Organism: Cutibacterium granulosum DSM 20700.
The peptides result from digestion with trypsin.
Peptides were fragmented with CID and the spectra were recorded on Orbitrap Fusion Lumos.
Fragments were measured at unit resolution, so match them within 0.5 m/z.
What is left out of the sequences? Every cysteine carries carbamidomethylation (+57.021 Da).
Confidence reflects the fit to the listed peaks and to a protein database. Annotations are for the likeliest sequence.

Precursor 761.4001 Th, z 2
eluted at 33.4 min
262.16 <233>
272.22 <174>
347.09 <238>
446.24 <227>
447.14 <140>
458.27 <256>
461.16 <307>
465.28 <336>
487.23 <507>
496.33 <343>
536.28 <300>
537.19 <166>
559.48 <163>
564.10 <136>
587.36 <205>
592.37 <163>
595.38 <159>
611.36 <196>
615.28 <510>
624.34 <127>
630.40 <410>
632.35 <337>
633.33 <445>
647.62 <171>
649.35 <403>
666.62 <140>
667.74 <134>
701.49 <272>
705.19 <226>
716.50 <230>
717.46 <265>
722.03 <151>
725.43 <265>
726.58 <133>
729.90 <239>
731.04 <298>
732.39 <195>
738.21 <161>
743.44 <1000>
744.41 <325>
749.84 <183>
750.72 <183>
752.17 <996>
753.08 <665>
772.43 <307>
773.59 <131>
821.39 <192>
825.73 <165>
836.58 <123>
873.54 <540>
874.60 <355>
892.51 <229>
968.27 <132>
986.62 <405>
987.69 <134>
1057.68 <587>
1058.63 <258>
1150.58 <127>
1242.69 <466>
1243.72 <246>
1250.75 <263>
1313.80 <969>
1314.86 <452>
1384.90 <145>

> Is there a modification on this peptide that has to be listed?
No, none.

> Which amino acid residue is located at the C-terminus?
R, that is, arginine.

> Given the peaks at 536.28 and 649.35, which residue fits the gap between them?
The match is leucine or isoleucine (L/I): gap 113.07, residue mass 113.08.

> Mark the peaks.
b3-H2O (262.16) | y2 (272.22) | y3 (458.27) | b5 (465.28) | b6 (536.28) | y5 (630.40) | b7-NH3 (632.35) | b7 (649.35) | y6 (701.49) | b8-H2O (732.39) | precursor-H2O²⁺ (752.17) | y7 (772.43) | y7 13C (773.59) | b9 (821.39) | y8 (873.54) | y8 13C (874.60) | b10 (892.51) | y9 (986.62) | y9 13C (987.69) | y10 (1057.68) | y10 13C (1058.63) | y12 (1242.69) | y12 13C (1243.72) | b13 (1250.75) | y13 (1313.80) | y13 13C (1314.86) | y14 (1384.90)

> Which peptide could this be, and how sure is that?
* HAAGQAITAATAWPR, confident, 99%